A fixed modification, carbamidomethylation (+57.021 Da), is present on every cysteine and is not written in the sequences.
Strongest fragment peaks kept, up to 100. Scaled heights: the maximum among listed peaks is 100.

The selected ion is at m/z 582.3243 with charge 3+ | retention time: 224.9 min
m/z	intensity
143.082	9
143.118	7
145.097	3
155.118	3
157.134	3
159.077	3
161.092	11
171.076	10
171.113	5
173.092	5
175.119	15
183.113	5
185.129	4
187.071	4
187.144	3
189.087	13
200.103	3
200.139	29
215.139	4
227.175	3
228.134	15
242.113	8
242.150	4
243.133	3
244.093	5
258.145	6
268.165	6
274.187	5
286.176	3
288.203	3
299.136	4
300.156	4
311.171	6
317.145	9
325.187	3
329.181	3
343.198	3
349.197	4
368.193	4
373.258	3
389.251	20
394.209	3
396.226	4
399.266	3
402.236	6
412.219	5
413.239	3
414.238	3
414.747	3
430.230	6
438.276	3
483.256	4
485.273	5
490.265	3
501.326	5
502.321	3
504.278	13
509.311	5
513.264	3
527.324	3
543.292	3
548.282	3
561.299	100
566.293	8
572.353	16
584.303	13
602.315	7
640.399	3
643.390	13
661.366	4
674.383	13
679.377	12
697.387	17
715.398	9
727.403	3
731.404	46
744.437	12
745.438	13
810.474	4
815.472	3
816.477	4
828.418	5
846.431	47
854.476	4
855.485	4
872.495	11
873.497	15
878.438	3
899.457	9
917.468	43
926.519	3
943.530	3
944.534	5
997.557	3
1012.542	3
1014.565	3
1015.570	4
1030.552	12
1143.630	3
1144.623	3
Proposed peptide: STAGIATLLADGLGDTIR (prob. 90%)
PTMs: none; Formula: C74H129N21O27; Intensity explained: 64%; Bond coverage: 14 of 17; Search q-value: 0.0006; Neutral mass: 1743.951 Da
Assignments: 143.12 is internal GI-CO, 145.10 is internal TA-CO, 157.13 is internal IA-CO, 159.08 is internal AD-CO, 161.09 is a2, 171.08 is b2-H2O, 171.11 is internal GI, 173.09 is internal TA, 175.12 is y1, 185.13 is internal IA, 187.07 is internal AD, 187.14 is internal TL-CO, 189.09 is b2, 215.14 is internal TL, 227.18 is internal LL, 242.11 is b3-H2O, 242.15 is internal AGI, 244.09 is internal ADG, 268.17 is internal IAT-H2O, 286.18 is internal IAT, 288.20 is y2, 299.14 is b4-H2O, 300.16 is internal LAD, 317.15 is b4, 329.18 is y6-NH3++, 343.20 is internal TAGI, 389.25 is y3, 402.24 is a5, 412.22 is b5-H2O, 413.24 is internal LLAD, 430.23 is b5, 483.26 is b6-H2O, 504.28 is y4, 543.29 is y5-H2O, 561.30 is y5, 584.30 is b7-H2O, 602.32 is b7, 674.38 is y6, 697.39 is b8-H2O, 715.40 is b8, 731.40 is y7, 810.47 is b9-H2O, 828.42 is y8-H2O, 846.43 is y8, 899.46 is y9-H2O, 917.47 is y9, 1012.54 is y10-H2O, 1030.55 is y10, 1143.63 is y11
Likely interfering peptide: NLSAVLEAAGATAAQVVR (3+, m/z 580.99): 228.13 is b2, 274.19 is y2, 373.26 is y3, 485.27 is b5, 572.35 is y5, 643.39 is y6, 727.40 is b7, 744.44 is y7, 815.47 is y8, 872.50 is y9, 943.53 is y10, 1014.57 is y11

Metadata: Conditions of this sample: organism: Synechococcus; treatment: cyanophage infection. Proteins were digested with trypsin. Instrument used: Q Exactive. Fragmentation used: HCD.